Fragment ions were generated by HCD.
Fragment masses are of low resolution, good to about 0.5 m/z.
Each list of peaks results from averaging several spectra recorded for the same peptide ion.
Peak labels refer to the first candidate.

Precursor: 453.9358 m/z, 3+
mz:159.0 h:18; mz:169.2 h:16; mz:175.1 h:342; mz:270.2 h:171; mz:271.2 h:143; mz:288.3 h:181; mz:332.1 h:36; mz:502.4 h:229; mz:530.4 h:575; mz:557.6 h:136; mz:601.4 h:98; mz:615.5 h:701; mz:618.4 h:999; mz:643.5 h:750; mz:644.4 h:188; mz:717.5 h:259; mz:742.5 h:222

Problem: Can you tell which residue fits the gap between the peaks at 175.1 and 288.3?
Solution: The separation is 113.2, consistent with leucine or isoleucine (L/I) at residue mass 113.1.

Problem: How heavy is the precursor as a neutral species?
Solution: The value is 1358.786 Da, the product of (m/z − 1.00728) and 3.

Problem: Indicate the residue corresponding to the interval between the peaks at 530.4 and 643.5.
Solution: The difference is 113.1, which corresponds to leucine or isoleucine (L/I), residue mass 113.1.

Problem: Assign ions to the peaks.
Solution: {"y1 +R": 175.1, "y2 +L": 288.3, "y5 +C(cam)AV": 618.4, "y6 +V": 717.5, "b2 +IR": 270.2, "b4 +PY": 530.4, "b5 +I": 643.5, "b6 +V": 742.5, "y5-17": 601.4, "a4": 502.4, "b5 isotope": 644.4}

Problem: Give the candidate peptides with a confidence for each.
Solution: IRPYIVC(cam)AVLR (0.99)

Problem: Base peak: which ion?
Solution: The signal at m/z 618.4 is annotated y5: the last 5 residues (CAVLR), charge 1+.

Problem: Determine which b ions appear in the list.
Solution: b2, b4, b5 and b6.

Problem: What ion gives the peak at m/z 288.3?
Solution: m/z 288.3 is due to y2, that is, the last 2 residues (LR), charge 1+.